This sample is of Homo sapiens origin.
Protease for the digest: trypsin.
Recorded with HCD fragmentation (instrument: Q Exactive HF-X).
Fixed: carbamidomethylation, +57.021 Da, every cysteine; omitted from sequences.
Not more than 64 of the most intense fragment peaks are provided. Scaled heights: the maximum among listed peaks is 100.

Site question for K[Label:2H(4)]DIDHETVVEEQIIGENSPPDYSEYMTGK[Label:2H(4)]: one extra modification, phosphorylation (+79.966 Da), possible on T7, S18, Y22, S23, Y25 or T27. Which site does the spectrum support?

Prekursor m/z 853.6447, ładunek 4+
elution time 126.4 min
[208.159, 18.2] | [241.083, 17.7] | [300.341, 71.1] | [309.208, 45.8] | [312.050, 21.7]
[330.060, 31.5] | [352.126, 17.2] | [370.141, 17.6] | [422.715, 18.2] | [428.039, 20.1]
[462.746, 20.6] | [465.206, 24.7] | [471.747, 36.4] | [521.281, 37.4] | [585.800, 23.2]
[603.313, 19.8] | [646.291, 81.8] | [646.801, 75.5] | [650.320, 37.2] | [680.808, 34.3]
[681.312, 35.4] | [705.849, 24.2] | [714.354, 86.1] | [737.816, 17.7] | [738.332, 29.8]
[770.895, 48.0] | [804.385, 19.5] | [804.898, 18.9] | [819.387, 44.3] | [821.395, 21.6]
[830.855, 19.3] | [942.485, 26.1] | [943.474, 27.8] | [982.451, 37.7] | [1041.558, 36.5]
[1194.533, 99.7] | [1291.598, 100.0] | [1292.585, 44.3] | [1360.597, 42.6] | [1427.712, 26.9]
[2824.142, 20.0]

The site is S18: K[Label:2H(4)]DIDHETVVEEQIIGENS[Phospho]PPDYSEYMTGK[Label:2H(4)]. When tested against y11 2+ at 646.291, y8 at 982.451 and y10 at 1194.533, the placement at S18 holds and the placement at Y22 does not. The observation of y11 2+ at 646.291, y7 at 819.387 and y10 at 1194.533 is consistent with S18 and inconsistent with S23. Evidence: y11 2+ at 646.291, y7 at 819.387 and y10 at 1194.533. Fits S18. Does not fit Y25.

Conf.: 0.99
Fragment matches:
208.159: y2
309.208: y3
462.746: b8-H2O 2+
471.747: b8 2+
521.281: b9 2+
585.800: b10 2+
603.313: y5
646.291: y11 2+
650.320: b11 2+
680.808: y12-H3PO4 2+
681.312: y12-H3PO4 2+ isotope
714.354: b12 2+
770.895: b13 2+
819.387: y7
830.855: y15-H3PO4 2+
942.485: b8
982.451: y8
1041.558: b9
1194.533: y10
1360.597: y12-H3PO4
1427.712: b12